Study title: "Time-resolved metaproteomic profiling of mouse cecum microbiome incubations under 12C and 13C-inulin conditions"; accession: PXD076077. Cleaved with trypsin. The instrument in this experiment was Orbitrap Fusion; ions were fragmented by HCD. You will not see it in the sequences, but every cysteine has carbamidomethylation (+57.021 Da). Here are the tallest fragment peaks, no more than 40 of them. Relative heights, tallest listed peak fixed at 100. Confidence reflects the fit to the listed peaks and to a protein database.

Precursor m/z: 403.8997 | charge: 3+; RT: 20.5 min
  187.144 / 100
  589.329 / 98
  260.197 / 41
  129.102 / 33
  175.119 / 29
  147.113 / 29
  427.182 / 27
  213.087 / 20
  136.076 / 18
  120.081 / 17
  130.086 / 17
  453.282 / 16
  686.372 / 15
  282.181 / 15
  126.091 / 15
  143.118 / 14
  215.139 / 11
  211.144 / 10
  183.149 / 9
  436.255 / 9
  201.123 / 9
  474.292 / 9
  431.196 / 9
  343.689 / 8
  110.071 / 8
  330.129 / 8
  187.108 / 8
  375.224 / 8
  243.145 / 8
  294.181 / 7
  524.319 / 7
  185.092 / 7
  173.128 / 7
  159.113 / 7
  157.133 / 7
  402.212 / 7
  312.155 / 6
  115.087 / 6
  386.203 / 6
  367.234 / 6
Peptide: NKPLAPDVDLK, very high
Modifications: none; Formula: C54H92N14O17; Precursor mass error: +0.6 ppm; Share of listed intensity explained: 37%; Cleavages seen: 7 of 10; Precursor neutral mass: 1208.677 Da; Stretches of unproven order: N1-K2, P3-L4, P6-D7
Marked peaks: 260.197: y2 | 129.102: y1-18 | 147.113: y1 | 427.182: int. PDVD | 130.086: y1-17 | 453.282: b4 | 686.372: y6 | 282.181: int. PLA | 436.255: b4-17 | 474.292: y4 | 343.689: y6(2+) | 330.129: int. DVD | 375.224: y3 | 243.145: b2 | 524.319: b5 | 312.155: int. PDV